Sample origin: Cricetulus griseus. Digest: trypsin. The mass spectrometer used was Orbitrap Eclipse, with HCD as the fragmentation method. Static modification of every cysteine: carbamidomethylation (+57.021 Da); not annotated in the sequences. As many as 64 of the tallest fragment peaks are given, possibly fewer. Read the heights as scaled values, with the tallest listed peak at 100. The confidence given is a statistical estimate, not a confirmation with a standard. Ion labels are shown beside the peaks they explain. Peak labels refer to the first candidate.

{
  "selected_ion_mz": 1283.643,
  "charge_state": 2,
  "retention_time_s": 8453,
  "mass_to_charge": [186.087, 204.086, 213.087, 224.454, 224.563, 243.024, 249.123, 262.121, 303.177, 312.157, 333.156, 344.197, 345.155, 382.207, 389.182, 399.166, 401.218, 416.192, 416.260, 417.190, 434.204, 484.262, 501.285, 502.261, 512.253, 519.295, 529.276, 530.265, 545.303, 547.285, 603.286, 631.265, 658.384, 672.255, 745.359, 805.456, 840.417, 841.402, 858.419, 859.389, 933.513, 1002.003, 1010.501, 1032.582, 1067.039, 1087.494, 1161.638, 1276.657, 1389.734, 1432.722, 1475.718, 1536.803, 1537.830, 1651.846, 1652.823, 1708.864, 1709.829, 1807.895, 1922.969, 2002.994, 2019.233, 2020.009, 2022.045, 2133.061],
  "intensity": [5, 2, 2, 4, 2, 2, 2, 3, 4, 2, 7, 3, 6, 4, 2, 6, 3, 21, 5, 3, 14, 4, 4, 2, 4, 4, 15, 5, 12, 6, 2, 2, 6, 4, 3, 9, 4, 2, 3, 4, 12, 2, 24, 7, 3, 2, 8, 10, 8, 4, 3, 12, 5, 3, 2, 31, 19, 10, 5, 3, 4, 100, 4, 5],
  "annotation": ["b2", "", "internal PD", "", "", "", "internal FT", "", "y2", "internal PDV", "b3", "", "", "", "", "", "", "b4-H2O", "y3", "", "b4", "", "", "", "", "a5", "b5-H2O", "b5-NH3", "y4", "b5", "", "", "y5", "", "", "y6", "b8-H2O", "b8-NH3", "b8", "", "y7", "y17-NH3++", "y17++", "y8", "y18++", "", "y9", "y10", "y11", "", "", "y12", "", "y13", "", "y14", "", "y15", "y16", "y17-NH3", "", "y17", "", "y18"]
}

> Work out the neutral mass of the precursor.
Evaluating 2 × (m/z − 1.00728) gives 2565.271 Da.

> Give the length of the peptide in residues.
A total of 22 residues.

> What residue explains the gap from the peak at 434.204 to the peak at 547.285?
The gap equals 113.081 and corresponds to leucine or isoleucine (L/I), which has a residue mass of 113.084.

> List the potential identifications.
1) ANFTLPDVGDFLDEVQFIELQR: near certain, 99%

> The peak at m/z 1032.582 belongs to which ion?
The peak at m/z 1032.582 belongs to y8, i.e. the last 8 residues (VQFIELQR), charge 1+.

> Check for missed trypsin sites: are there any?
There are none.

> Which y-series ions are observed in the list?
y2, y3, y4, y5, y6, y7, y8, y9, y10, y11, y12, y13, y14, y15, y16, y17 and y18.

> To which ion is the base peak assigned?
For m/z 2020.009, the assignment is y17: the last 17 residues (PDVGDFLDEVQFIELQR), charge 1+.